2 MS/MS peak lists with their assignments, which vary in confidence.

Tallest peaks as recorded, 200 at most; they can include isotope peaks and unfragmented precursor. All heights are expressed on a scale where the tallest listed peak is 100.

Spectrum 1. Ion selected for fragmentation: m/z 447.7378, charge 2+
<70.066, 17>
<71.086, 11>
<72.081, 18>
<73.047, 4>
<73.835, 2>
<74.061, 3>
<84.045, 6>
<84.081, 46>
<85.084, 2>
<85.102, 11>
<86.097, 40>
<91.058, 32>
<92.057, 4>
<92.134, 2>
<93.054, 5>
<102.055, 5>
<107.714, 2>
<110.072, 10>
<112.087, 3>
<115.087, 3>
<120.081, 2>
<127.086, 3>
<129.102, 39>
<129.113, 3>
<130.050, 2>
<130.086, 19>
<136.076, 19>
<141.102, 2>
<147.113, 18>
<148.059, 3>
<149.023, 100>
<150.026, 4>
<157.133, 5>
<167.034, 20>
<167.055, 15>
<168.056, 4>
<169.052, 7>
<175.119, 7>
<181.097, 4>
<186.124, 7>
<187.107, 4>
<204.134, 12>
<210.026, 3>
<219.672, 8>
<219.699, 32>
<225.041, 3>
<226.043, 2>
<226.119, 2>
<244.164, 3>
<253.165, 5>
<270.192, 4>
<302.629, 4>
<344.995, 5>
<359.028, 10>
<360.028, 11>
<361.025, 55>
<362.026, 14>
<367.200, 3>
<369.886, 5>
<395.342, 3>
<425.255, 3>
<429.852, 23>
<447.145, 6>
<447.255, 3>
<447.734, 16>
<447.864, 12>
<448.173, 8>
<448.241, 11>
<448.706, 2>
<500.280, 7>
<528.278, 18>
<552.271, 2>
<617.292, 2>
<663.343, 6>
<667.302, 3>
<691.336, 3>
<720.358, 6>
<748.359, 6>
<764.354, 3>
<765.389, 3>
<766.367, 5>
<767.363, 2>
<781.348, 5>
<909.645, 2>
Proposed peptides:
1. IREEYGK, probability 30%
Fragment matches: 84.045 imm. E-H2O | 84.081 imm. K-NH3 | 85.084 imm. K-NH3+i | 86.097 imm. L/I | 102.055 imm. E | 112.087 imm. R-NH3 | 129.102 y1-H2O | 129.113 imm. R | 130.086 y1-NH3 | 136.076 imm. Y | 147.113 y1 | 186.124 y2-H2O | 187.107 y2-NH3 | 204.134 y2 | 253.165 b2-NH3 | 270.192 b2 | 367.200 y3 | 447.734 precursor(2+) | 500.280 a4 | 528.278 b4 | 663.343 a5 | 691.336 b5 | 748.359 b6 | 764.354 y6-NH3

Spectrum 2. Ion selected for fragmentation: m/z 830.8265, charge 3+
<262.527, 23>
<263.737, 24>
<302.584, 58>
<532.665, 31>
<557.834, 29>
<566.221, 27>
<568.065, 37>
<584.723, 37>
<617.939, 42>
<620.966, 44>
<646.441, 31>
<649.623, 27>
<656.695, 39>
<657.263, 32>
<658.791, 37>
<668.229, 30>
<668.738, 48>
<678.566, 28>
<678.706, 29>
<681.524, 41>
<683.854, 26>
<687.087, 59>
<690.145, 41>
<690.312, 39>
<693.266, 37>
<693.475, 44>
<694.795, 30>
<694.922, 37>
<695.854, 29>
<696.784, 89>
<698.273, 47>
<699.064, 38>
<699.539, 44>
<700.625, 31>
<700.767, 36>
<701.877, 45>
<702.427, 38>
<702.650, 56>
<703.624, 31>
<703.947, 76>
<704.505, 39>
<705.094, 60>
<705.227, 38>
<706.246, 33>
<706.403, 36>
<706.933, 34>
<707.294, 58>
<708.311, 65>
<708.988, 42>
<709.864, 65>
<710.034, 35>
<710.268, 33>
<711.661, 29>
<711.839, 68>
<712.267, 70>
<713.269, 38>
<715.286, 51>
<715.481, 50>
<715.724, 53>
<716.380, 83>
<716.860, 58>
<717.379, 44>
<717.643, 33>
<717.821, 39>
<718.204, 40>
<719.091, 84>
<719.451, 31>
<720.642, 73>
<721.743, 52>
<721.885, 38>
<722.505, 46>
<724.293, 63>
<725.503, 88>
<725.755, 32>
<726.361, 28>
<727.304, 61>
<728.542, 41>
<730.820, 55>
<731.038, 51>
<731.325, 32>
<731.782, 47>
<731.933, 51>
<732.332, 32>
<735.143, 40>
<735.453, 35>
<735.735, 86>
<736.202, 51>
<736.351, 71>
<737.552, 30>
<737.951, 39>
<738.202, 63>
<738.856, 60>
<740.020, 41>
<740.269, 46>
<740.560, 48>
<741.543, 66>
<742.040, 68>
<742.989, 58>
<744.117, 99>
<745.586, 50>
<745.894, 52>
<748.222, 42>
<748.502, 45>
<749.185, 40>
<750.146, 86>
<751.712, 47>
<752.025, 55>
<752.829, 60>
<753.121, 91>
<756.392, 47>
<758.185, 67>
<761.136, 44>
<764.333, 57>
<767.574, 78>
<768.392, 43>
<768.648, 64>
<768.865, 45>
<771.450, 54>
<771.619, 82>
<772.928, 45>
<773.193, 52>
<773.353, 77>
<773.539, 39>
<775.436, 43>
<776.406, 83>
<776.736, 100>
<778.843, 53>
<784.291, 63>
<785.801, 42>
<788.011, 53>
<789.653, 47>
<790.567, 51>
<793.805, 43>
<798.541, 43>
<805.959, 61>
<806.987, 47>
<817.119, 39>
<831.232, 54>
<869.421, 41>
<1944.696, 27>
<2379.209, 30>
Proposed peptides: none found

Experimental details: Material from Plasmodium falciparum D10 was analysed. Sample conditions: strain: D10; material: asexual erythrocytic stage parasites (saponin-isolated); treatment: anti-HA immunoprecipitation; medium: RPMI1640-albumax in human erythrocytes; time: asynchronous culture; extract: anti-HA immunoprecipitate, in-gel trypsin digest. The digest was prepared with trypsin. Spectra were recorded on Q Exactive HF using HCD fragmentation.